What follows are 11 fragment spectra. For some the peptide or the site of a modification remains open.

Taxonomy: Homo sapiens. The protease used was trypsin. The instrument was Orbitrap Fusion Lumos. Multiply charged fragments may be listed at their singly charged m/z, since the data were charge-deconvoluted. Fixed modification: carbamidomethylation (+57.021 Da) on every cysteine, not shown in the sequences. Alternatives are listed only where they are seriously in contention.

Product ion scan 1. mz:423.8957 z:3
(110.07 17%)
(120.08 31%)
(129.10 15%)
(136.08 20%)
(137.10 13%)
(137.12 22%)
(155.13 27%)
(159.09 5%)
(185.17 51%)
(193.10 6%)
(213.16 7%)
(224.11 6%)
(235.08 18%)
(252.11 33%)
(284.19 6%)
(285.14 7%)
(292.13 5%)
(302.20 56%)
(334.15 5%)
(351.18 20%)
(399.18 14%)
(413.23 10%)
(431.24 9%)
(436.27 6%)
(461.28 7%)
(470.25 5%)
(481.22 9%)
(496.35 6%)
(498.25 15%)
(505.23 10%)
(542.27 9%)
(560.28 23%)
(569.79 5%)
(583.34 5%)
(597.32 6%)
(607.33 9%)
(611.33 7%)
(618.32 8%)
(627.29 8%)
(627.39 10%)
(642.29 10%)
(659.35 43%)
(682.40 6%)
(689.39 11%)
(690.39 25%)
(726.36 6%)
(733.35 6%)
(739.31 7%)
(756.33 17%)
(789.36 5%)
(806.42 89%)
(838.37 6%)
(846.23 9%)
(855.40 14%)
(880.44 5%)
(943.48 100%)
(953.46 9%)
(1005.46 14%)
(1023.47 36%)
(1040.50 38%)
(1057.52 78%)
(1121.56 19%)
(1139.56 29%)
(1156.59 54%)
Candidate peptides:
* LVNHFVEEFK[Label:13C(6)15N(2)] (very high, 99%)
PTMs: a heavy SILAC label on K10
Measured neutral mass: 1268.665 Da
Ions assigned:
| m/z | ion |
|---|---|
| 110.07 | immonium H |
| 120.08 | immonium F |
| 137.12 | y1-H2O |
| 155.13 | y1 |
| 185.17 | a2 |
| 213.16 | b2 |
| 224.11 | NH-CO internal |
| 252.11 | NH internal |
| 284.19 | y2-H2O |
| 285.14 | HF internal |
| 302.20 | y2 |
| 351.18 | VNH internal |
| 399.18 | NHF internal |
| 413.23 | y3-H2O |
| 431.24 | y3 |
| 498.25 | VNHF internal |
| 505.23 | FVEE internal |
| 542.27 | y4-H2O |
| 560.28 | y4 |
| 569.79 | y9-H2O²⁺ |
| 583.34 | a5 |
| 611.33 | b5 |
| 659.35 | y5 |
| 806.42 | y6 |
| 943.48 | y7 |
| 1040.50 | y8-NH3 |
| 1057.52 | y8 |
| 1139.56 | y9-NH3 |
| 1156.59 | y9 |

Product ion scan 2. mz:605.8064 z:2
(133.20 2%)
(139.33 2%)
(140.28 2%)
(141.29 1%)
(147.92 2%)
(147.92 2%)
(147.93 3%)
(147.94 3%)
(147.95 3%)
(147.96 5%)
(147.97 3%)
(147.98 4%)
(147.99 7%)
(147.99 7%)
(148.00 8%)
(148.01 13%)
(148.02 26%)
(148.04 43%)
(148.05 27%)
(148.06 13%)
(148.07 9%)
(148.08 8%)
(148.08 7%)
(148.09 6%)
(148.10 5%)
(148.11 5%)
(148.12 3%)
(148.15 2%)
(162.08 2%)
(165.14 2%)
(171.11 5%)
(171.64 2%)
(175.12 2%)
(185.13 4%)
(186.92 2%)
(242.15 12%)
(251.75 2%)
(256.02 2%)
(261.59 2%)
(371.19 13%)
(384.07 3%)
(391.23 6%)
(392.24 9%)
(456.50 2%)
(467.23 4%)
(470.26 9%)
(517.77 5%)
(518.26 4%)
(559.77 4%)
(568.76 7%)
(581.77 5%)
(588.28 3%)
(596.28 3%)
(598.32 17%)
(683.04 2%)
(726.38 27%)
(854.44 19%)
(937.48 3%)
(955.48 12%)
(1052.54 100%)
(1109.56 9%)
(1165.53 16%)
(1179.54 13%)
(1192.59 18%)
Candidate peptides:
* TGPTQQQVEGR[Label:13C(6)15N(4)] (very high, 99%)
PTMs: a heavy SILAC label on R11
Measured neutral mass: 1209.598 Da
Ions assigned:
| m/z | ion |
|---|---|
| 185.13 | y1 |
| 242.15 | y2 |
| 371.19 | y3 |
| 467.23 | b5-H2O |
| 470.26 | y4 |
| 517.77 | y9-H2O²⁺ |
| 518.26 | y9-NH3²⁺ |
| 598.32 | y5 |
| 726.38 | y6 |
| 854.44 | y7 |
| 937.48 | y8-H2O |
| 955.48 | y8 |
| 1052.54 | y9 |
| 1109.56 | y10 |

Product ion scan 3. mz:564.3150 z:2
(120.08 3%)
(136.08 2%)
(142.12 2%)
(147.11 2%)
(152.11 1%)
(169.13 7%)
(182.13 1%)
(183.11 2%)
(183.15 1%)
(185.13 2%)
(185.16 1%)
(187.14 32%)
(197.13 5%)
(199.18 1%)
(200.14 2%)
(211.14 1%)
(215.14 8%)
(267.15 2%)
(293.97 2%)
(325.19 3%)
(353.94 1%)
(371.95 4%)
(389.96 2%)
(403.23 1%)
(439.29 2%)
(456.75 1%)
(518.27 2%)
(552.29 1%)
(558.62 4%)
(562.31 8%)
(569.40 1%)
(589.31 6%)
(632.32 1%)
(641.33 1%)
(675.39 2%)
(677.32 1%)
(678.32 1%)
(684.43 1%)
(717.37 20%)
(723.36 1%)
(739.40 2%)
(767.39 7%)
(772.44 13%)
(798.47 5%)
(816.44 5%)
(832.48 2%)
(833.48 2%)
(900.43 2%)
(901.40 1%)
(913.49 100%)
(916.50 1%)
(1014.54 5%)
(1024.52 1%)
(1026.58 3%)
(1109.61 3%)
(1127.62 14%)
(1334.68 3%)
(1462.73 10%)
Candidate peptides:
* LTPVQWFAR[Label:13C(6)15N(4)] (very high, 99%)
PTMs: a heavy SILAC label on R9
Measured neutral mass: 1126.615 Da
Ions assigned:
| m/z | ion |
|---|---|
| 120.08 | immonium F |
| 185.13 | y1 |
| 187.14 | a2 |
| 197.13 | b2-H2O |
| 215.14 | b2 |
| 325.19 | PVQ internal |
| 403.23 | y3 |
| 589.31 | y4 |
| 717.37 | y5 |
| 816.44 | y6 |
| 913.49 | y7 |
| 1014.54 | y8 |
| 1127.62 | prec |

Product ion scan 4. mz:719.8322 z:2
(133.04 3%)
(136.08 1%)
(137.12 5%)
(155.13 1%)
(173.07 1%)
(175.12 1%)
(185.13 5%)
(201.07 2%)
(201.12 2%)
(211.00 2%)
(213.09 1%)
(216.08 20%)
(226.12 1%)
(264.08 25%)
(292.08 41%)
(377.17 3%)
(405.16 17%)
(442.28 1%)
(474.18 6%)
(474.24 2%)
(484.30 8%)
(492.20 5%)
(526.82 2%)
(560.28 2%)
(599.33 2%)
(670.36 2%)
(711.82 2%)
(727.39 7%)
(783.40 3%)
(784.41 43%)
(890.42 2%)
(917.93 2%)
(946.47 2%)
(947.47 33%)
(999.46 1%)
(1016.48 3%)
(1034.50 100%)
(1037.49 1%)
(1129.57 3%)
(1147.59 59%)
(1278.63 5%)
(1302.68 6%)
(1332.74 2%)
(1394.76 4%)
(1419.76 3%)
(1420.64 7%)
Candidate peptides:
* CMISYGGADYK[Label:13C(6)15N(2)]R[Label:13C(6)15N(4)] (very high, 99%)
PTMs: a heavy SILAC label on K11 and a heavy SILAC label on R12
Measured neutral mass: 1437.650 Da
Ions assigned:
| m/z | ion |
|---|---|
| 133.04 | a1 |
| 136.08 | immonium Y |
| 185.13 | y1 |
| 201.12 | IS internal |
| 264.08 | a2 |
| 292.08 | b2 |
| 377.17 | a3 |
| 405.16 | b3 |
| 474.18 | b4-H2O |
| 474.24 | y8²⁺ |
| 484.30 | y3 |
| 492.20 | b4 |
| 599.33 | y4 |
| 670.36 | y5 |
| 727.39 | y6 |
| 784.41 | y7 |
| 947.47 | y8 |
| 1016.48 | y9-H2O |
| 1034.50 | y9 |
| 1129.57 | y10-H2O |
| 1147.59 | y10 |
| 1278.63 | y11 |

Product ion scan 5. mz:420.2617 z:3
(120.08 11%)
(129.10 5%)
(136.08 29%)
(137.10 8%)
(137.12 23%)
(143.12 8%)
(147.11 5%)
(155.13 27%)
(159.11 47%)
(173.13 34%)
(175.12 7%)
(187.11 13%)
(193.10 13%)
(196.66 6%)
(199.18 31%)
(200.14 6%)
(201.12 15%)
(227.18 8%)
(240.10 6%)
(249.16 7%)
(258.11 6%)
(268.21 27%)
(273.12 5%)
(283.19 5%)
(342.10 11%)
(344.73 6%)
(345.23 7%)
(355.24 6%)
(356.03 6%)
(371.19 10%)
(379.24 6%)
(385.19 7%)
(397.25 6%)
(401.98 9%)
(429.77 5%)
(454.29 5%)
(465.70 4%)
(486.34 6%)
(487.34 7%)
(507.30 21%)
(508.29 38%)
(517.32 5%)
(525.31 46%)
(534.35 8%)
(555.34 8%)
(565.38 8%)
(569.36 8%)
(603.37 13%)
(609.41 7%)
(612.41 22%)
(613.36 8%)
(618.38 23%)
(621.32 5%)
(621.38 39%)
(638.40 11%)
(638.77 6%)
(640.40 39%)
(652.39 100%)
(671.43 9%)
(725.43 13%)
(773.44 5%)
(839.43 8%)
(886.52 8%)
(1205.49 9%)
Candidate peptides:
* K[Label:13C(6)15N(2)]LGINSLQELK[Label:13C(6)15N(2)] (very high, 99%)
PTMs: a heavy SILAC label on K1 and a heavy SILAC label on K11
Measured neutral mass: 1257.763 Da
Ions assigned:
| m/z | ion |
|---|---|
| 137.12 | y1-H2O |
| 155.13 | y1 |
| 268.21 | y2 |
| 371.19 | LQE internal |
| 379.24 | y3-H2O |
| 397.25 | y3 |
| 507.30 | y4-H2O |
| 508.29 | y4-NH3 |
| 517.32 | b5-NH3 |
| 525.31 | y4 |
| 534.35 | b5 |
| 603.37 | b6-H2O |
| 621.38 | b6 |
| 638.40 | y5 |
| 725.43 | y6 |

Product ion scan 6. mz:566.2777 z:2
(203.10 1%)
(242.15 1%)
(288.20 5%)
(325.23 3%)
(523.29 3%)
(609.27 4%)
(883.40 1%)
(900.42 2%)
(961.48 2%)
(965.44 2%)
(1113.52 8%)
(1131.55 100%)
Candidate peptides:
* R[Label:13C(6)15N(4)]AAVDTYCR[Label:13C(6)15N(4)] (moderate, 65%)
Measured neutral mass: 1130.541 Da
Ions assigned:
| m/z | ion |
|---|---|
| 523.29 | b5 |
| 609.27 | y4 |
| 965.44 | y8 |
| 1131.55 | prec |

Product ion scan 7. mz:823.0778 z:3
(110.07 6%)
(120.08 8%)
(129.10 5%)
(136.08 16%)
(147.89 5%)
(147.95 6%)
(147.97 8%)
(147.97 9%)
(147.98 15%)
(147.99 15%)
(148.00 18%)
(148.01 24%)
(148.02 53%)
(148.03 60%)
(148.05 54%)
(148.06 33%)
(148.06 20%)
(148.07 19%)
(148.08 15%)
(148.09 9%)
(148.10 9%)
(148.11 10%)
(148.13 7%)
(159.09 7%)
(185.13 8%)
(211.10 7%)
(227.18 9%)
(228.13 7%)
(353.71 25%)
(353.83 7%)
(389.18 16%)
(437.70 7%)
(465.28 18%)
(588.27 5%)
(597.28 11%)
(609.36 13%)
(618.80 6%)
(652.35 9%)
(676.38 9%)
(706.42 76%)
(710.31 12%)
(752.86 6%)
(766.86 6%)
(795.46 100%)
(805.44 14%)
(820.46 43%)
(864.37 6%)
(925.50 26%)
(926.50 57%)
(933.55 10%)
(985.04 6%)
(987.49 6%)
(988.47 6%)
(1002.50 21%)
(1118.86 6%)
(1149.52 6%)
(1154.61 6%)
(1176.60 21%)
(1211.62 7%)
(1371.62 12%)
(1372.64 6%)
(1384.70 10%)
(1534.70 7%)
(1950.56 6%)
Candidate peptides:
* VHNQFSLVSDEDYLNPPVIDR[Label:13C(6)15N(4)] (high, 90%)
PTMs: a heavy SILAC label on R21
Measured neutral mass: 2466.212 Da
Ions assigned:
| m/z | ion |
|---|---|
| 110.07 | immonium H |
| 120.08 | immonium F |
| 136.08 | immonium Y |
| 185.13 | y1 |
| 353.71 | y6²⁺ |
| 609.36 | y5 |
| 706.42 | y6 |
| 820.46 | y7 |
| 925.50 | b8 |
| 933.55 | y8 |
| 1211.62 | y10 |
| 1371.62 | b12 |
| 1534.70 | b13 |

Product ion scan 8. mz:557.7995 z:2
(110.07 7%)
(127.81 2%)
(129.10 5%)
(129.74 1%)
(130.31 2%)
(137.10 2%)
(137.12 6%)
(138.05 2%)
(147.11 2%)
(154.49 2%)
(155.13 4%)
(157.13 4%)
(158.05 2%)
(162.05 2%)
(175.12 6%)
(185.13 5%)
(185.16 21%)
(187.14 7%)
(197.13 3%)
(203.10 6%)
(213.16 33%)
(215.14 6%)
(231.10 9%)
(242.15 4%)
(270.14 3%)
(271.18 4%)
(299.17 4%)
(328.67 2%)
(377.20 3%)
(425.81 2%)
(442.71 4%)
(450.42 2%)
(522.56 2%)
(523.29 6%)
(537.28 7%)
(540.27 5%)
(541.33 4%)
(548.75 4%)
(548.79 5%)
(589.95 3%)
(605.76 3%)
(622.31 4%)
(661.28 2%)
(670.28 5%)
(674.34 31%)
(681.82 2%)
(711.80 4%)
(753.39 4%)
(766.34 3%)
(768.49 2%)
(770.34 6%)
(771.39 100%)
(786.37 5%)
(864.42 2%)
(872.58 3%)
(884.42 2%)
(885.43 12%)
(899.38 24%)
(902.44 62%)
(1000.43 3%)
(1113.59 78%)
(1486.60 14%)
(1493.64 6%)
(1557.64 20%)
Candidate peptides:
* LVMPHSSAHK[Label:13C(6)15N(2)] (very high, 99%)
PTMs: a heavy SILAC label on K10
Measured neutral mass: 1113.584 Da
Ions assigned:
| m/z | ion |
|---|---|
| 110.07 | immonium H |
| 137.12 | y1-H2O |
| 155.13 | y1 |
| 185.16 | a2 |
| 213.16 | b2 |
| 328.67 | y6-H2O²⁺ |
| 377.20 | y7-H2O²⁺ |
| 442.71 | y8-H2O²⁺ |
| 537.28 | y5 |
| 548.79 | prec-H2O²⁺ |
| 674.34 | y6 |
| 753.39 | y7-H2O |
| 771.39 | y7 |
| 884.42 | y8-H2O |
| 902.44 | y8 |

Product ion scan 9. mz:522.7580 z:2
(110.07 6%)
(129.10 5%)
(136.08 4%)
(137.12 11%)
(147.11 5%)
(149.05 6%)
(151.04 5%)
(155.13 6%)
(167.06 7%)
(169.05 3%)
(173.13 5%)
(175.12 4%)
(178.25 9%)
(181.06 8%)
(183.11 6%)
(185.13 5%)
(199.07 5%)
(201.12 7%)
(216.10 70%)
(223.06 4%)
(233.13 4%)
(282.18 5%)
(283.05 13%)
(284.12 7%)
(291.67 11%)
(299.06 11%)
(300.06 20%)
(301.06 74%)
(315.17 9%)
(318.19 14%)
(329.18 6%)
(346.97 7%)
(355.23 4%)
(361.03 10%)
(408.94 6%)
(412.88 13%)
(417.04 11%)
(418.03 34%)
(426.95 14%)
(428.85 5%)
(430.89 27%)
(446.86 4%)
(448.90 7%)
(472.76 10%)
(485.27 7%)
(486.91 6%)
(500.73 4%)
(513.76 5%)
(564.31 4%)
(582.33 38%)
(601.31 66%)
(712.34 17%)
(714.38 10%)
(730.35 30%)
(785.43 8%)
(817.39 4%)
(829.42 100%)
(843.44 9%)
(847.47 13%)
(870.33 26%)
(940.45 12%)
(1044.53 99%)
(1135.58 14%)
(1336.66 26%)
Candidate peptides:
* SQVEPADYK[Label:13C(6)15N(2)] (very high, 99%)
PTMs: a heavy SILAC label on K9
Measured neutral mass: 1043.501 Da
Ions assigned:
| m/z | ion |
|---|---|
| 136.08 | immonium Y |
| 137.12 | y1-H2O |
| 155.13 | y1 |
| 199.07 | b2-NH3 |
| 216.10 | b2 |
| 284.12 | PAD internal |
| 315.17 | b3 |
| 318.19 | y2 |
| 513.76 | prec-H2O²⁺ |
| 601.31 | y5 |
| 712.34 | y6-H2O |
| 730.35 | y6 |
| 829.42 | y7 |
| 940.45 | y8-NH3 |

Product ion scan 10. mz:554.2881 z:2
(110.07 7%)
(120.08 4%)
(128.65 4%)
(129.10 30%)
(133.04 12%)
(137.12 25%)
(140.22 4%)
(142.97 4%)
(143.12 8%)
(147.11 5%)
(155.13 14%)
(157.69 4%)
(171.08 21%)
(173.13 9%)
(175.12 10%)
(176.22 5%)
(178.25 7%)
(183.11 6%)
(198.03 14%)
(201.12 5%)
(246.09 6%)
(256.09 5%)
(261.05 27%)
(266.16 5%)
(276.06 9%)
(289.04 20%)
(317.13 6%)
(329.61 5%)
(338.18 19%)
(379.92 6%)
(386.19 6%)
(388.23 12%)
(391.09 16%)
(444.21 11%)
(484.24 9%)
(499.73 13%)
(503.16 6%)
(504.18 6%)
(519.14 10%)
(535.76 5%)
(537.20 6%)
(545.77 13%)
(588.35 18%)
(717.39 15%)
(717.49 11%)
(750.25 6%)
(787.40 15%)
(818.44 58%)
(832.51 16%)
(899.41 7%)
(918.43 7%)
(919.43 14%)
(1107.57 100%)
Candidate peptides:
* CDDLEALK[Label:13C(6)15N(2)]K[Label:13C(6)15N(2)] (low, 55%)
Measured neutral mass: 1106.562 Da
Ions assigned:
| m/z | ion |
|---|---|
| 133.04 | a1 |
| 137.12 | y1-H2O |
| 155.13 | y1 |
| 276.06 | b2 |
| 391.09 | b3 |
| 504.18 | b4 |
| 545.77 | prec-NH3²⁺ |
| 717.49 | y6 |
| 832.51 | y7 |
| 1107.57 | prec |

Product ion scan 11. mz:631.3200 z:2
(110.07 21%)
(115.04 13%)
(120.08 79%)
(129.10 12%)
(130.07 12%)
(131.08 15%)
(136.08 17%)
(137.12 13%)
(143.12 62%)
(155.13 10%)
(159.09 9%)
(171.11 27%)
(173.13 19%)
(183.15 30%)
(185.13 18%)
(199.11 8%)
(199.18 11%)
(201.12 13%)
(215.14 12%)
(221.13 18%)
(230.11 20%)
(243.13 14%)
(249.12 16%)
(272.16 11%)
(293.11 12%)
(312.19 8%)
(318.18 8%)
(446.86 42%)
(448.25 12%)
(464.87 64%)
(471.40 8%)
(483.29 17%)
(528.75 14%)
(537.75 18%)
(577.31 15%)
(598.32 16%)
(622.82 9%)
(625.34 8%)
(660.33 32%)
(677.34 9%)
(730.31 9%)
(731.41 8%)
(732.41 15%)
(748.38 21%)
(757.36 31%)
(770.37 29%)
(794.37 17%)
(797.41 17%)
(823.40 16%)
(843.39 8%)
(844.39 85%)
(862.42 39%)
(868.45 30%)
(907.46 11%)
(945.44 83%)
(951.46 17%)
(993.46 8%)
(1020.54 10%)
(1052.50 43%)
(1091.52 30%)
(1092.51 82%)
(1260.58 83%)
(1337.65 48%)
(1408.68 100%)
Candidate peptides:
* GITQNALDYMK[Label:13C(6)15N(2)] (moderate, 80%)
Measured neutral mass: 1260.625 Da
Ions assigned:
| m/z | ion |
|---|---|
| 136.08 | immonium Y |
| 137.12 | y1-H2O |
| 143.12 | a2 |
| 155.13 | y1 |
| 171.11 | b2 |
| 272.16 | b3 |
| 537.75 | y9-NH3²⁺ |
| 677.34 | y5 |
| 748.38 | y6 |
| 862.42 | y7 |
| 1091.52 | y9 |